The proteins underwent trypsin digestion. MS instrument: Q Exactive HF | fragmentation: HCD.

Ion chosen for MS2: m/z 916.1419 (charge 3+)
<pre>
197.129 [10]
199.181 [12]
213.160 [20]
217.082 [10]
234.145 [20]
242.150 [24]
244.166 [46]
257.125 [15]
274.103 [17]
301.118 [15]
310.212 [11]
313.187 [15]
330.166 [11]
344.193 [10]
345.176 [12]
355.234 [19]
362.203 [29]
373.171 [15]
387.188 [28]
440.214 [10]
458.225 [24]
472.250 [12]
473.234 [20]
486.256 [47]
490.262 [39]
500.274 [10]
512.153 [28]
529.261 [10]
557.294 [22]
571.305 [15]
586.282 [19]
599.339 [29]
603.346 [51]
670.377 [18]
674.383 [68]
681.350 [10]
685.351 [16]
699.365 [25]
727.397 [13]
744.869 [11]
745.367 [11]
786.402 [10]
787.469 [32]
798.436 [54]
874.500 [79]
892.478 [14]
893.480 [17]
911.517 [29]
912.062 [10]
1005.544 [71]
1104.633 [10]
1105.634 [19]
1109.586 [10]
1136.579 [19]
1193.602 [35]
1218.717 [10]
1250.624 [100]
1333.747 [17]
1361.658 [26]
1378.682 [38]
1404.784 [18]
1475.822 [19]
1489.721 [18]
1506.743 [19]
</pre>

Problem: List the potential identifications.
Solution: VISDAIAGAISEIQQGGMMSLALQQSK, 99%

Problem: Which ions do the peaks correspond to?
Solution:
y2	234.145
y3	362.203
y4	490.262
y5	603.346
y6	674.383
y7	787.469
y8	874.500
y9	1005.544
y10	1136.579
y11	1193.602
y12	1250.624
y13	1378.682
y14	1506.743
b2	213.160
b5	486.256
b6	599.339
b7	670.377
b8	727.397
b9	798.436
b10	911.517
y3-H2O	344.193
y3-NH3	345.176
y4-H2O	472.250
y4-NH3	473.234
y13-NH3	1361.658
y14-NH3	1489.721
y14-H2O 2+	744.869
y14-NH3 2+	745.367
b12-H2O	1109.586
internal-SE	217.082
internal-IQ	242.150
internal-QQ	257.125
internal-SDA	274.103
internal-ALQ	313.187
internal-ISE	330.166
internal-ISDA	387.188
internal-SEIQ	458.225

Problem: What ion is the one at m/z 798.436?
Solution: Identity of m/z 798.436: b9 - the first 9 residues (VISDAIAGA), charge 1+.

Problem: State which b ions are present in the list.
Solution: b2, b5, b6, b7, b8, b9 and b10.

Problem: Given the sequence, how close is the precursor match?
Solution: The calculated m/z equals 916.1420; accordingly, the error equals -0.1 ppm.